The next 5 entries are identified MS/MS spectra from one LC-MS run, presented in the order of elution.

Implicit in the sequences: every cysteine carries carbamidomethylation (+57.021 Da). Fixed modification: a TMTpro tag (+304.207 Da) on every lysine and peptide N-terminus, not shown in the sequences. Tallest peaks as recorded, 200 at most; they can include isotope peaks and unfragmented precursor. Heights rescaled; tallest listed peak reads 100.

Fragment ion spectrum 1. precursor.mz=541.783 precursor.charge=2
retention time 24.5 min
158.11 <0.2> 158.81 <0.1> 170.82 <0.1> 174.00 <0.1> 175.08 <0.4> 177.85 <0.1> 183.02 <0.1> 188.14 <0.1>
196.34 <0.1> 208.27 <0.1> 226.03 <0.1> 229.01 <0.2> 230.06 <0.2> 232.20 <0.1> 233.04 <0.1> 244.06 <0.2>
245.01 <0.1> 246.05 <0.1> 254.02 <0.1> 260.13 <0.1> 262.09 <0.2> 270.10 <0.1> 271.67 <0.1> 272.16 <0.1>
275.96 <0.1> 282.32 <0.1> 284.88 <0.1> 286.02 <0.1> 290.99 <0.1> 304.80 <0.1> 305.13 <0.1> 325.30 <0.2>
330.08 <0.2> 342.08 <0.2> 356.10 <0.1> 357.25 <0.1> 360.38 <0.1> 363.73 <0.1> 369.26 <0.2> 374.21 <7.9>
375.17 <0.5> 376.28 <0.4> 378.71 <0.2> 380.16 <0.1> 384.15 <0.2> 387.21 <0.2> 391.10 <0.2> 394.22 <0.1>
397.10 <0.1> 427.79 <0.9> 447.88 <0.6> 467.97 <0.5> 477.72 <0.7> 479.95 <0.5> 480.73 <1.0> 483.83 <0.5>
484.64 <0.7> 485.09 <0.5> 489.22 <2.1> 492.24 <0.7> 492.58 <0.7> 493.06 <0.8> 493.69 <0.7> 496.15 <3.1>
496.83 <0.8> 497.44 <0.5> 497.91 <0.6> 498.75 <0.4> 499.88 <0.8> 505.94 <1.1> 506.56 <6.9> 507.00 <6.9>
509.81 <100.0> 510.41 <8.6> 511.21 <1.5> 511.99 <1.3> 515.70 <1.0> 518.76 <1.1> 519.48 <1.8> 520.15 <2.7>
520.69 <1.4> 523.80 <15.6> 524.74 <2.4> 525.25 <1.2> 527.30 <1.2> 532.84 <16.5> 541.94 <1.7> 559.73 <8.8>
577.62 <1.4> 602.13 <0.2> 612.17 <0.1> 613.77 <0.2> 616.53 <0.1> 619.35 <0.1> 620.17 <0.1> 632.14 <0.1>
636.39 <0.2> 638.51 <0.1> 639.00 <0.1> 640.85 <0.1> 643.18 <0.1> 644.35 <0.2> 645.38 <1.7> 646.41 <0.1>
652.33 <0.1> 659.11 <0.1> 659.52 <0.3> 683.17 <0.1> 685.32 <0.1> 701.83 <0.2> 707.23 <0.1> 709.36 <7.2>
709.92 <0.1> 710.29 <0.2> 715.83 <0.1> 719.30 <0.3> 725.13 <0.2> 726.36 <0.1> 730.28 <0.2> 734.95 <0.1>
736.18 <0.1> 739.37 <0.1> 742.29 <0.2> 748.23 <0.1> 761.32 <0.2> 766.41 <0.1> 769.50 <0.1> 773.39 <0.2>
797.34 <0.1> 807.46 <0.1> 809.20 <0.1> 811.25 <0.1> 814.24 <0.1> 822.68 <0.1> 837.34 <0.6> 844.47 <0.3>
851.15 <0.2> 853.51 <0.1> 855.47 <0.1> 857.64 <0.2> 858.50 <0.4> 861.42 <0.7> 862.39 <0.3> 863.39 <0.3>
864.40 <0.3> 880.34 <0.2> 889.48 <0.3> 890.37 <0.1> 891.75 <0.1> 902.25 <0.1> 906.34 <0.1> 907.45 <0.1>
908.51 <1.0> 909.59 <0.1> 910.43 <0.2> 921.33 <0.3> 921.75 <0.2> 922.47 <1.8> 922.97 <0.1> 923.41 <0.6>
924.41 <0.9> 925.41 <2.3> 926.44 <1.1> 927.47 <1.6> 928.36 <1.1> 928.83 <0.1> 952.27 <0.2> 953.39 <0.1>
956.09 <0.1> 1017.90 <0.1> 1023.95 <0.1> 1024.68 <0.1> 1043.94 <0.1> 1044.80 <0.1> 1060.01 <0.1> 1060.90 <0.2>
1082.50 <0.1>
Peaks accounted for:
y_3 +QAR: 374.21
y_4 +D: 489.22
b_4: 709.36
parent-H2O^2: 532.84
y_3 iso1: 375.17
Top candidate: AM[Oxidation]ADQAR (0.90)
Calculated monoisotopic mass: 1081.5511 Da
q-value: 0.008
Measured neutral mass: 1081.551 Da

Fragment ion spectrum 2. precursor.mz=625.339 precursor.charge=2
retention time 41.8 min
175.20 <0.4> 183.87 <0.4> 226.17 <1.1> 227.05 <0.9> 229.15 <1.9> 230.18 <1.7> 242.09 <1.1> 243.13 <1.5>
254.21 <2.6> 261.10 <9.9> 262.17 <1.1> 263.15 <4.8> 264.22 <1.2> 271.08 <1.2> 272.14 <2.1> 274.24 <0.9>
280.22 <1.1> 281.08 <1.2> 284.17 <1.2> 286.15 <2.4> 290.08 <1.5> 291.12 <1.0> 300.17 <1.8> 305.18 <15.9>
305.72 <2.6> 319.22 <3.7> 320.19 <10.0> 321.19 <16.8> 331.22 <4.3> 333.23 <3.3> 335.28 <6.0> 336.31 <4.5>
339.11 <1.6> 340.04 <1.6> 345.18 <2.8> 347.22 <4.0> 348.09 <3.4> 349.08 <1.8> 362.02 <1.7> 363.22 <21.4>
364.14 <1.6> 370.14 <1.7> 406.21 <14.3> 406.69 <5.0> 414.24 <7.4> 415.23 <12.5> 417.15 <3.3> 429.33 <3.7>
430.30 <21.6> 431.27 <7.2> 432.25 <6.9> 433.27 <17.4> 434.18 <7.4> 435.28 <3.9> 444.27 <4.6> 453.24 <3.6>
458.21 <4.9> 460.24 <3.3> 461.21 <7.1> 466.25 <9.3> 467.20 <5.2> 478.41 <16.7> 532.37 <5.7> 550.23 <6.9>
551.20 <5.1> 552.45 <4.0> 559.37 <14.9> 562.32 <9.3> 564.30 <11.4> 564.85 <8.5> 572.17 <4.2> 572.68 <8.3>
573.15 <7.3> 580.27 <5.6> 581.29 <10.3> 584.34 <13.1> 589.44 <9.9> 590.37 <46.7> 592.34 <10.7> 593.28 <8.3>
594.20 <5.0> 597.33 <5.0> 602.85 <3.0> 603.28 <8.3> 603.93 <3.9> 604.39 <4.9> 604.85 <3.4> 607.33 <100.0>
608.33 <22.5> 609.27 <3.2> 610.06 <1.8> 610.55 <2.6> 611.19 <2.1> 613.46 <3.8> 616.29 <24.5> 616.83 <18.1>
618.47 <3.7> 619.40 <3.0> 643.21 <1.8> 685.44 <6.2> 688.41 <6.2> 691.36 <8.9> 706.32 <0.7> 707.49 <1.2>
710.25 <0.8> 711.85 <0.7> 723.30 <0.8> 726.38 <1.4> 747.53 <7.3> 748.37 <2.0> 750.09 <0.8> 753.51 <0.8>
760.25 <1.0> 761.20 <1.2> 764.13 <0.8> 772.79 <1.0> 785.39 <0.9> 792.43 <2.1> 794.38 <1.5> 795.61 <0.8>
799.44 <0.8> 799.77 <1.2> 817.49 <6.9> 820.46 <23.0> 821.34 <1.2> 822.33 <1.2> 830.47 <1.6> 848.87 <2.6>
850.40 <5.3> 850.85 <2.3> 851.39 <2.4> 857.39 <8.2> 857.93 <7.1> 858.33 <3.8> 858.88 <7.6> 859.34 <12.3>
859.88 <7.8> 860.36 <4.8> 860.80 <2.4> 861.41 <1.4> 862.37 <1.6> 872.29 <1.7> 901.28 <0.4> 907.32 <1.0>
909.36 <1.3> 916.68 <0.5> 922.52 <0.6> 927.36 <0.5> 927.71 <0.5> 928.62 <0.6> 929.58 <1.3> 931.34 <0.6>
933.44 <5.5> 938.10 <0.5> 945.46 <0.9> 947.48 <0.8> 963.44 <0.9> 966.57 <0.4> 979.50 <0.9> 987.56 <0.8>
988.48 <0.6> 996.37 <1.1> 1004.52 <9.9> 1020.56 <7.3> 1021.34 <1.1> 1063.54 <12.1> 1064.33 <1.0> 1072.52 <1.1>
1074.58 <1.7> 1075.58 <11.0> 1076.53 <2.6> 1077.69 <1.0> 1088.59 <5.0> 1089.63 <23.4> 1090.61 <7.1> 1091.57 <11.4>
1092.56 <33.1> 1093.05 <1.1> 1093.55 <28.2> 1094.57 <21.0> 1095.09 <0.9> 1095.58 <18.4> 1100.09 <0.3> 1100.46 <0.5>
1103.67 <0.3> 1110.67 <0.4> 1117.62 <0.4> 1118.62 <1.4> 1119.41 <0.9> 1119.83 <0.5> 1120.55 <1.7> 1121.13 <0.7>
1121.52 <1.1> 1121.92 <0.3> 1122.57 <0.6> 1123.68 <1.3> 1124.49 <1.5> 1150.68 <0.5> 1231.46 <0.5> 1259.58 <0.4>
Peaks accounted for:
y_4: 430.30
y_5 +E: 559.37
y_6 +E: 688.41
y_7 +E: 817.49
b_1 +Q: 433.27
b_2 +E: 562.32
b_3 +E: 691.36
b_4 +E: 820.46
b_5 +L: 933.44
b_6 +A: 1004.52
b_7 +A: 1075.58
parent-H2O^2: 616.29
y_4 iso1: 431.27
b_4 iso1: 821.34
b_7 iso1: 1076.53
Top candidate: QEEELAAR (0.90)
Calculated monoisotopic mass: 1248.6635 Da
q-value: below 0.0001
Measured neutral mass: 1248.663 Da

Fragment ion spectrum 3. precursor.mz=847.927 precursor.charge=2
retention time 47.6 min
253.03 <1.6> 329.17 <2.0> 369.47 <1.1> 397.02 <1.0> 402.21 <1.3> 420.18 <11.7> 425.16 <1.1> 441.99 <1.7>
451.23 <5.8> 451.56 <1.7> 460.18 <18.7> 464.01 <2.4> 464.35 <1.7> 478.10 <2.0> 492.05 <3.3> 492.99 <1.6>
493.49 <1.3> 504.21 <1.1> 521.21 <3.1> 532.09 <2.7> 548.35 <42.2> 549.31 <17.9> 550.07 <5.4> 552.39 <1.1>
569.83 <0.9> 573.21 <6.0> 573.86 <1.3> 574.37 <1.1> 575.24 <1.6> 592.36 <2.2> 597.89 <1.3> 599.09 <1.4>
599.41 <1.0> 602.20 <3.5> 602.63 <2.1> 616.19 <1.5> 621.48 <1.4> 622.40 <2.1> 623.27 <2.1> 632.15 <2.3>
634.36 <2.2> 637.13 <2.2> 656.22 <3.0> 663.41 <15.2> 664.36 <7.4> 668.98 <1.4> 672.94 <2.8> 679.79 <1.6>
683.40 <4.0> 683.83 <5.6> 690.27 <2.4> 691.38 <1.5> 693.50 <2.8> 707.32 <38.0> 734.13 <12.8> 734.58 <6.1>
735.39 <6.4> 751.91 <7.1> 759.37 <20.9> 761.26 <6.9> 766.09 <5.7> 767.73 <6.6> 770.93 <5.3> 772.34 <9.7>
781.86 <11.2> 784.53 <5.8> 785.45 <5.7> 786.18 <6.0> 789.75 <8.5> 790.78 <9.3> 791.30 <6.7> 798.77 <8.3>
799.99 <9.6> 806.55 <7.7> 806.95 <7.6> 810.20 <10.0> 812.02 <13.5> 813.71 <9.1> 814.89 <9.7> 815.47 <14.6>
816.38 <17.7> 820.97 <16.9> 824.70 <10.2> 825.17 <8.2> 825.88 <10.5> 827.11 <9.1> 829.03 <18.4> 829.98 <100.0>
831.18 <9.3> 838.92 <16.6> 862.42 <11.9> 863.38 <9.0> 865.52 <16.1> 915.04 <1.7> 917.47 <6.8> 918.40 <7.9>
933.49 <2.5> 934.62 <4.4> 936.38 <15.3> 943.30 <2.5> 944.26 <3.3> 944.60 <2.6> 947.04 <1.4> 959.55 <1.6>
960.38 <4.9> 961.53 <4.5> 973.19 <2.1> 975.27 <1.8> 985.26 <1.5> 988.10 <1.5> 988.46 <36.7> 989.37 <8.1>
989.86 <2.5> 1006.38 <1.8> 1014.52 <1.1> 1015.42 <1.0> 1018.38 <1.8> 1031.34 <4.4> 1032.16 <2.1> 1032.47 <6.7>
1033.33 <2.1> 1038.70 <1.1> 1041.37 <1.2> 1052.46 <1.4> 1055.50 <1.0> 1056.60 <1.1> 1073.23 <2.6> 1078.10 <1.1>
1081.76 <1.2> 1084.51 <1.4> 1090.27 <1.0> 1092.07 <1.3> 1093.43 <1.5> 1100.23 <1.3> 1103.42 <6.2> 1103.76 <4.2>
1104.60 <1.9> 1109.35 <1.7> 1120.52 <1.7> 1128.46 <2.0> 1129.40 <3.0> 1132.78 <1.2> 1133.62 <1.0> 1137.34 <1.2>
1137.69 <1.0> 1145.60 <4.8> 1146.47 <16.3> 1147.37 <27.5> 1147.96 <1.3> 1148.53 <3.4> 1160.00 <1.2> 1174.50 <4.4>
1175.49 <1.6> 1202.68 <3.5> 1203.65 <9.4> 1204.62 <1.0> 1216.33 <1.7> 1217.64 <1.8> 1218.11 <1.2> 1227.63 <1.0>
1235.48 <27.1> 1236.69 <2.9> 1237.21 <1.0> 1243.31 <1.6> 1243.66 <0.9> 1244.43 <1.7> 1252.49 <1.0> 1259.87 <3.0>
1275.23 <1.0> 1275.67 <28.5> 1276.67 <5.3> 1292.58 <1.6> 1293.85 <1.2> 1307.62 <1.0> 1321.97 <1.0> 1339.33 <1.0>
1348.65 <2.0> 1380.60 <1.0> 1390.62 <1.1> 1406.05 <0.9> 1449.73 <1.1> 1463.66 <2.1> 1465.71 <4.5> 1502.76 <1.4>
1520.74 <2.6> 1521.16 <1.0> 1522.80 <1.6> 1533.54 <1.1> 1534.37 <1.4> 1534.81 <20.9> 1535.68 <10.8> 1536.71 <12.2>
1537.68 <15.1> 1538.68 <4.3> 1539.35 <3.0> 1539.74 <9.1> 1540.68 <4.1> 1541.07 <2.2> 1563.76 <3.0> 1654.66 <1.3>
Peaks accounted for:
y_4: 460.18
y_7 +PSD: 759.37
y_8 +A: 829.98
y_9 +S: 917.47
y_10 +A: 988.46
y_11 +D: 1103.42
y_12 +A: 1174.50
y_13 +T: 1275.67
b_1 +D: 420.18
b_2 +T: 521.21
b_3 +A: 592.36
b_4 +D: 707.32
b_6 +AS: 865.52
b_7 +A: 936.38
b_10 +PSD: 1235.48
b_11 +L: 1348.65
b_13 +TA: 1520.74
y_3-H2O: 329.17
b_7-H2O: 918.40
parent-H2O^2: 838.92
y_10 iso1: 989.37
y_12 iso1: 1175.49
y_13 iso1: 1276.67
Top candidate: DTADASAPSDLTAR (0.99)
Calculated monoisotopic mass: 1693.8443 Da
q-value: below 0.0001
Measured neutral mass: 1693.839 Da

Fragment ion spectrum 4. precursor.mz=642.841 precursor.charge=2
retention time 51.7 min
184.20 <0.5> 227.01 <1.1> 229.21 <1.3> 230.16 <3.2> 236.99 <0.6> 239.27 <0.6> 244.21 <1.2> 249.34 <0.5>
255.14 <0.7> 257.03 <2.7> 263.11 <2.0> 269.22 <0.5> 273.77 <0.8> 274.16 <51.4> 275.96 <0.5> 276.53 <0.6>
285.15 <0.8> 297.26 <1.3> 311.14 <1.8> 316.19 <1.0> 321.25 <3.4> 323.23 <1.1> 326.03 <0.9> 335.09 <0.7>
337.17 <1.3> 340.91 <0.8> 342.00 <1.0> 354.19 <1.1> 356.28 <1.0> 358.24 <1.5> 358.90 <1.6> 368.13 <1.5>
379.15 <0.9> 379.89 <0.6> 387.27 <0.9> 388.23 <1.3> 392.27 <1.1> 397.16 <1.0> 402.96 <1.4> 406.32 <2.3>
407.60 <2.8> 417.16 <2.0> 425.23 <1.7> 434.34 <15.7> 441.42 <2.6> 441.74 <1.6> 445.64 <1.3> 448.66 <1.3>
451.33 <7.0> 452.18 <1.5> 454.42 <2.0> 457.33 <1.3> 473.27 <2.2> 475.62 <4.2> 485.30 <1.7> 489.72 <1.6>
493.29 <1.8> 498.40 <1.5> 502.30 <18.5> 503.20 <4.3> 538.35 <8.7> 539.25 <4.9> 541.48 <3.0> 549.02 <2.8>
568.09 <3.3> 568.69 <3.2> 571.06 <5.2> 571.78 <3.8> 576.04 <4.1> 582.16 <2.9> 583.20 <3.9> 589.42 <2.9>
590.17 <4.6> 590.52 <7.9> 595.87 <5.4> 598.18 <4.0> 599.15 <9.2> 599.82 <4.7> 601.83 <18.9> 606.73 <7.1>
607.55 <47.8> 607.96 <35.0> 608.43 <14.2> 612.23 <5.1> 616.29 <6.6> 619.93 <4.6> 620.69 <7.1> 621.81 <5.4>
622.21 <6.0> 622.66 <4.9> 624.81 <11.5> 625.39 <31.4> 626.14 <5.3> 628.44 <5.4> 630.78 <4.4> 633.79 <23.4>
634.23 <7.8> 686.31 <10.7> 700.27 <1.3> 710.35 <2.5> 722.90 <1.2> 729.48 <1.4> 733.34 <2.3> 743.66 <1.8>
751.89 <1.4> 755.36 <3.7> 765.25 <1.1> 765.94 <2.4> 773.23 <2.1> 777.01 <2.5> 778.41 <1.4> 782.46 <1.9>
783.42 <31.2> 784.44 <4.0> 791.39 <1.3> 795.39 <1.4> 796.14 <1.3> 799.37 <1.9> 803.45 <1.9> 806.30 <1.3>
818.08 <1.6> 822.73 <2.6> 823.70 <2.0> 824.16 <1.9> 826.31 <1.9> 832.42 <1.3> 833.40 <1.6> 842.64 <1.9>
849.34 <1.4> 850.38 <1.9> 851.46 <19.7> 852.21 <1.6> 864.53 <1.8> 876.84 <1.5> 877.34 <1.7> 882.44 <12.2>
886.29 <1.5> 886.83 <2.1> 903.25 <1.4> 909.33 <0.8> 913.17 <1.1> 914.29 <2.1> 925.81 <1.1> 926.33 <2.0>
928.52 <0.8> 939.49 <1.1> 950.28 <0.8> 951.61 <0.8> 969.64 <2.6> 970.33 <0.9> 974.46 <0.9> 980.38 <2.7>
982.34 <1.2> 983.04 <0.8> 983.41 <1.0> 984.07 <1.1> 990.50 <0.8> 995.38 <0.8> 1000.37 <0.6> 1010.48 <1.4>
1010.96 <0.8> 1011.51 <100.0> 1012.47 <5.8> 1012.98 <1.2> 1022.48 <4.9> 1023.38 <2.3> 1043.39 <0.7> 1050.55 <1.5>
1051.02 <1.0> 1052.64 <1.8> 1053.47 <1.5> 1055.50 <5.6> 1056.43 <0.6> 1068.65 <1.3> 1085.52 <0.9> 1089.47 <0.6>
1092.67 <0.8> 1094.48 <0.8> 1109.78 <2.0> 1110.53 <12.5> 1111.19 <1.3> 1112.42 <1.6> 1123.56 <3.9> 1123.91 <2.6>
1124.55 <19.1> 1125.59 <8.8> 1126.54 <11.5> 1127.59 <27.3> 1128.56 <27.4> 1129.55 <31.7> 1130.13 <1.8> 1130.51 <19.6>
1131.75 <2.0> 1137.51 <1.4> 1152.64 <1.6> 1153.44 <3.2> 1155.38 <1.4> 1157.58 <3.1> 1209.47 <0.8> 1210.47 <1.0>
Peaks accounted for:
y_2 +VR: 274.16
y_4 +VE: 502.30
y_7 +GYE: 851.46
b_1 +E: 434.34
b_4 +GYE: 783.42
b_5 +V: 882.44
b_6 +E: 1011.51
b_7 +V: 1110.53
b_2-H2O: 473.27
a_1: 406.32
a_4: 755.36
parent-H2O^2: 633.79
y_4 iso1: 503.20
b_4 iso1: 784.44
b_6 iso1: 1012.47
Top candidate: EGYEVEVR (0.90)
Calculated monoisotopic mass: 1283.6682 Da
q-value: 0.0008
Measured neutral mass: 1283.667 Da

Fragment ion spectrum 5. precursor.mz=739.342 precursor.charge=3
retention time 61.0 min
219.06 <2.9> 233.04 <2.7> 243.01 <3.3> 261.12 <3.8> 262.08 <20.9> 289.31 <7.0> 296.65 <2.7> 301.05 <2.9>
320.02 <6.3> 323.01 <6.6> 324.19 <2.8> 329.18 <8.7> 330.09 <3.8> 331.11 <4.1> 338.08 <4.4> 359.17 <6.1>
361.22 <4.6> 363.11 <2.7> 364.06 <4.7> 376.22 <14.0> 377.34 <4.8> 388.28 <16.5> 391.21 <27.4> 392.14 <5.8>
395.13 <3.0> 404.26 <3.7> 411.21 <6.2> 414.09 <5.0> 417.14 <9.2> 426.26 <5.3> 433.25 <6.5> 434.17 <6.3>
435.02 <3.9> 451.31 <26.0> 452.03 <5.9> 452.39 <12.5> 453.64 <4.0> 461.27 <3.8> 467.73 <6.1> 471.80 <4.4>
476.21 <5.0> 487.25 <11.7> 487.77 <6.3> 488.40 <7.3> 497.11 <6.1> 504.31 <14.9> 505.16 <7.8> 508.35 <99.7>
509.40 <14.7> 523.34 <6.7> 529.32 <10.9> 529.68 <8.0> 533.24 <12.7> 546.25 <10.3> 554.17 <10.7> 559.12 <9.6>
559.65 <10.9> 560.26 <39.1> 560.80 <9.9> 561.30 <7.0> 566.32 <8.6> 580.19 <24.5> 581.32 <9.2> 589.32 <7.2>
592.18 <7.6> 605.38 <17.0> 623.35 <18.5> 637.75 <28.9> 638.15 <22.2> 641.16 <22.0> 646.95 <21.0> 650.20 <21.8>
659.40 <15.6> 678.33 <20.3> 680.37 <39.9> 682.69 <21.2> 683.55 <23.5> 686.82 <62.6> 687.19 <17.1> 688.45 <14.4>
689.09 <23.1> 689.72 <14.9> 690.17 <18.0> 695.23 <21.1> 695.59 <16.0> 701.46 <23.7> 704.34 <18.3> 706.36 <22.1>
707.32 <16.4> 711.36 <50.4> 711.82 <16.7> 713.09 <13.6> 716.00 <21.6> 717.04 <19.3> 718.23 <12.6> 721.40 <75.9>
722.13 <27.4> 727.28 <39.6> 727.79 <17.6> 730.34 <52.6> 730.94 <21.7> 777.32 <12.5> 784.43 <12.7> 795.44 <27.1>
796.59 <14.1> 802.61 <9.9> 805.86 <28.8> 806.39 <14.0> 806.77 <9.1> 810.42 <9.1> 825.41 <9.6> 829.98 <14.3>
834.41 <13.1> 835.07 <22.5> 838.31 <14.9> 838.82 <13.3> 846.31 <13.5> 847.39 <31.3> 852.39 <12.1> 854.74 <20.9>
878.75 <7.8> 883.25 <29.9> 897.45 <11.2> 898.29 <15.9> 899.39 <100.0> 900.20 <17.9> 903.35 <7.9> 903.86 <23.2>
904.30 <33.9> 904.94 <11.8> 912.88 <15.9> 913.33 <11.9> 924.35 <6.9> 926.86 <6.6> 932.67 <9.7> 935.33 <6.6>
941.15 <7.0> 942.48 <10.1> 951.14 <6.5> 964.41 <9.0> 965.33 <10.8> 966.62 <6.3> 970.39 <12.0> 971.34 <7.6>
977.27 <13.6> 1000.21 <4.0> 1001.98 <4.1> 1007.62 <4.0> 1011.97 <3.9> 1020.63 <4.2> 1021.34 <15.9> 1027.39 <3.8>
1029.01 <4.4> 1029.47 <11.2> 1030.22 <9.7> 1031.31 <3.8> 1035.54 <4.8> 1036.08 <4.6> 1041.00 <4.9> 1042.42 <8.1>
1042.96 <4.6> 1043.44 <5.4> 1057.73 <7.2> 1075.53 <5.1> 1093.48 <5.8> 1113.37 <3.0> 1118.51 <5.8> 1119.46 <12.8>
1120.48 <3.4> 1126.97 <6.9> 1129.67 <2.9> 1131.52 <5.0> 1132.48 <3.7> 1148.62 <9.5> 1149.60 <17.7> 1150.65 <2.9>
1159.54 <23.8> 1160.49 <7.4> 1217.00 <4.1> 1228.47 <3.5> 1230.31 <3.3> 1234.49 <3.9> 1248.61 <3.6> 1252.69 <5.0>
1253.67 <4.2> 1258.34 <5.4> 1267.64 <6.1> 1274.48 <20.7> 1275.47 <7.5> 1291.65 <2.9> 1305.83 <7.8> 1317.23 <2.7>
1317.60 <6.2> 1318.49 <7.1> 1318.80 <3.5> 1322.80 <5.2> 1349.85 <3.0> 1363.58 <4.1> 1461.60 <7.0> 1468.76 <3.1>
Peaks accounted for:
y_1 +K: 451.31
y_2 +G: 508.35
y_3 +D: 623.35
y_4 +G: 680.37
y_5 +D: 795.44
y_6 +F: 942.48
y_7^2 +D: 529.32
y_9 +PY: 1317.60
y_9^2: 659.40
y_12^2 +CTD: 847.39
b_2 +M[Oxidation]A: 523.34
b_4 +CT: 784.43
b_5 +D: 899.39
b_7 +PY: 1159.54
b_7^2: 580.19
b_8 +D: 1274.48
b_8^2: 637.75
b_9^2 +F: 711.36
y_3-H2O: 605.38
y_13^2 or b_13^2: 883.25
y_2 iso1: 509.40
y_5 iso1: 796.59
b_5 iso1: 900.20
b_7 iso1: 1160.49
b_8 iso1: 1275.47
Top candidate: M[Oxidation]ACTDPYDFDGDGK (0.99)
Calculated monoisotopic mass: 2215.0059 Da
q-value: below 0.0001
Measured neutral mass: 2215.004 Da

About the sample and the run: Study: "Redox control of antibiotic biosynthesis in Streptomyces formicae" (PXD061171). Sample: Streptomyces formicae. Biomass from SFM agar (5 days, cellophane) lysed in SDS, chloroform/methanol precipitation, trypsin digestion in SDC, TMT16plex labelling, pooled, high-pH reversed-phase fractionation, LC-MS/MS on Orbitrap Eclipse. The sample: material: whole-cell biomass; medium: SFM agar; time: 5 days growth. Protein cleavage by trypsin. Data were collected with CID fragmentation on Orbitrap Eclipse. Fragment masses are of low resolution, good to about 0.5 m/z.